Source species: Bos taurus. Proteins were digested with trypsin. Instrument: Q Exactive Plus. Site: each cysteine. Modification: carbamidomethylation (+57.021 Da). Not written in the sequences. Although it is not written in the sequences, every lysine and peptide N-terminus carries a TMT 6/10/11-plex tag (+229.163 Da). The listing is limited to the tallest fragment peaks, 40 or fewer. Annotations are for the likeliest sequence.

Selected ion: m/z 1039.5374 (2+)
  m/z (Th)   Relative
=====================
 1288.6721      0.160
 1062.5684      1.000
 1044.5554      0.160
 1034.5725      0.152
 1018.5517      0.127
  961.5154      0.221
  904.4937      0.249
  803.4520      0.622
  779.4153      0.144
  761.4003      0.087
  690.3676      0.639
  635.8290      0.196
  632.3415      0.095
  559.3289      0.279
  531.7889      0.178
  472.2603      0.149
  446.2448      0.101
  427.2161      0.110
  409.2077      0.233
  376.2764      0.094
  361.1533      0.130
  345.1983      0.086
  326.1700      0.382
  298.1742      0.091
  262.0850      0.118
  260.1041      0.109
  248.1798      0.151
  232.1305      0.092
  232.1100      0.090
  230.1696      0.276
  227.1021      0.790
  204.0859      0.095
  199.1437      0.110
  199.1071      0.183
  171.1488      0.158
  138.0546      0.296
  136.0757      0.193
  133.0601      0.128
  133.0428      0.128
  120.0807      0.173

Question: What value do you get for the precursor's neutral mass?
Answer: 2077.060 Da, the result of (m/z minus 1.00728) times 2.

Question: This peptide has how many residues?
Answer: A total of 17 residues.

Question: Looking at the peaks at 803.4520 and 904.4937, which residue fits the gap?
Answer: The distance between the peaks is 101.0417, which fits the residue mass of threonine (T), 101.0477.

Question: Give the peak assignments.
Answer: Imm-C(cam) (133.0428), y1 (133.0601), VV-CO internal (171.1488), TP internal (199.1071), VV internal (199.1437), PE internal (227.1021), intact tag (230.1696), CV-CO internal (232.1100), y2 (232.1305), CV internal (260.1041), TC internal (262.0850), PEV internal (326.1700), b1 (345.1983), VTC internal (361.1533), TPEV internal (427.2161), b2 (446.2448), b3 (559.3289), b4 (690.3676), b5 (803.4520), b6 (904.4937), b7 (961.5154), a8 (1034.5725), b8-H2O (1044.5554), b8 (1062.5684), b10 (1288.6721)

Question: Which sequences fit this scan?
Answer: DTLMITGTPEVTCVVVN
Certainty: high

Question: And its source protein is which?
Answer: Ig-like domain-containing protein (A0AAA9T0J6), residues 94 to 110 (other genes whose proteins hold it: 1).

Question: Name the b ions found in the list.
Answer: b1, b2, b3, b4, b5, b6, b7, b8 and b10.

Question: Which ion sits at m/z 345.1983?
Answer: The peak at m/z 345.1983 belongs to b1, i.e. the first residue (D), charge 1+.

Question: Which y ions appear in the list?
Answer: y1 and y2.